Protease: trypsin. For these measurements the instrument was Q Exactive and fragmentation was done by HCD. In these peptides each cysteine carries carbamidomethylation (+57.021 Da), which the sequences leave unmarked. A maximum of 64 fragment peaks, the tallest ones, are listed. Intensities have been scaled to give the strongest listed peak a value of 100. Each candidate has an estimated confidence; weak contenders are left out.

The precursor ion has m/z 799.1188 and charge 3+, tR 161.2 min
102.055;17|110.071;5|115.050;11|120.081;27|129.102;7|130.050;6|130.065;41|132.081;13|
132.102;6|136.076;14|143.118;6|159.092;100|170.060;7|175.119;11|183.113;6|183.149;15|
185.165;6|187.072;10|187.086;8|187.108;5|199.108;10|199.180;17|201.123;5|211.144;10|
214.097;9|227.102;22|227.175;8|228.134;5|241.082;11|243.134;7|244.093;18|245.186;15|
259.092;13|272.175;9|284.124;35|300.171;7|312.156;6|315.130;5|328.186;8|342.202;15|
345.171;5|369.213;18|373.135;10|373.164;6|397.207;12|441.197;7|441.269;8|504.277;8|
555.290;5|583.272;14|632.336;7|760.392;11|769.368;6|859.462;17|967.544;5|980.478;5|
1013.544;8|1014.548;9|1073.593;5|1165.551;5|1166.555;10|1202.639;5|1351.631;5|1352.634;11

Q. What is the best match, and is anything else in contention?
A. LIDVLVADQLIETLVQQSIER - near certain

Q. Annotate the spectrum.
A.
175.119,y_1 +R
504.277,y_4 +SIE
632.336,y_5 +Q
760.392,y_6 +Q
859.462,y_7 +V
1073.593,y_9 +TL
1202.639,y_10 +E
227.175,b_2 +LI
342.202,b_3 +D
441.269,b_4 +V
967.544,b_9
199.180,a_2
102.055,Imm-E

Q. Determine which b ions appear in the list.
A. b2, b3, b4 and b9.

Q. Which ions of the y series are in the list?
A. y1, y4, y5, y6, y7, y9 and y10.